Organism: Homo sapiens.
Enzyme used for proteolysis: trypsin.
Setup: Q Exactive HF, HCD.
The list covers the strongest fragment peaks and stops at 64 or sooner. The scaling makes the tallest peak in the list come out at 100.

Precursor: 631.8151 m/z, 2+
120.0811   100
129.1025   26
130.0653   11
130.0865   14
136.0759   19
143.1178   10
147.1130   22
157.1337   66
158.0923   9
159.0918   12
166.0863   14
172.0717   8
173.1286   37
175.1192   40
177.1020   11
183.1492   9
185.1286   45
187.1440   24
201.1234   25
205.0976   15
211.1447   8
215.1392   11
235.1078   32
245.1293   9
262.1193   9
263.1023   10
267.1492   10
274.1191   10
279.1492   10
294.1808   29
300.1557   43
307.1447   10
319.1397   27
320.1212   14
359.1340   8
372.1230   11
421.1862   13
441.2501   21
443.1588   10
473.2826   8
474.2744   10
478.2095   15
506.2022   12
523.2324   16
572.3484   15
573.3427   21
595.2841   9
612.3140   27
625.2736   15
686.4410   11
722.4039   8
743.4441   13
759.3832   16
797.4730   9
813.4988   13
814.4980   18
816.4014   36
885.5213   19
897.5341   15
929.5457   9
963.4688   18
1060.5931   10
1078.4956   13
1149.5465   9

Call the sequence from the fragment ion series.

Precursor: m/z 631.8151; charge: 2+; neutral mass: 1261.616 Da.

y series, C-terminal residue first, counted from water plus a proton (19.018):
y1 147.1130: +128.0952 = K
y2 294.1808: +147.0678 = F
y3 441.2501: +147.0693 = F
y5 612.3140: +171.0639 = a gap consistent with G + N
y6 759.3832: +147.0692 = F
y7 816.4014: +57.0182 = G
y8 963.4688: +147.0674 = F
y9 1078.4956: +115.0268 = D
y10 1149.5465: +71.0509 = A
Last y ion to whole peptide (MH+): 113.08 = L/I

The b series goes from the N-terminus, and its starting value is a proton (1.007):
b2 185.1286: +184.1213 = a gap consistent with A + L/I
b3 300.1557: +115.0271 = D

That gives LADFGF[171.0639 Da]FFK; these steps do not settle the rest. L is written for L/I.

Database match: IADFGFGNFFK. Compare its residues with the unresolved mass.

GN accounts for the 171.0639 gap (calc. 171.064).
The whole peptide comes to 1261.613 Da, against 1261.616 measured.

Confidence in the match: firm, 99%
Annotated peaks: 147.1130: y1, 294.1808: y2, 441.2501: y3, 612.3140: y5, 759.3832: y6, 816.4014: y7, 963.4688: y8, 1078.4956: y9, 1149.5465: y10, 185.1286: b2, 300.1557: b3, 129.1025: y1-H2O, 130.0865: y1-NH3, 595.2841: y5-NH3, 157.1337: a2, 262.1193: internal GFG, 319.1397: internal FGN, 120.0811: immonium F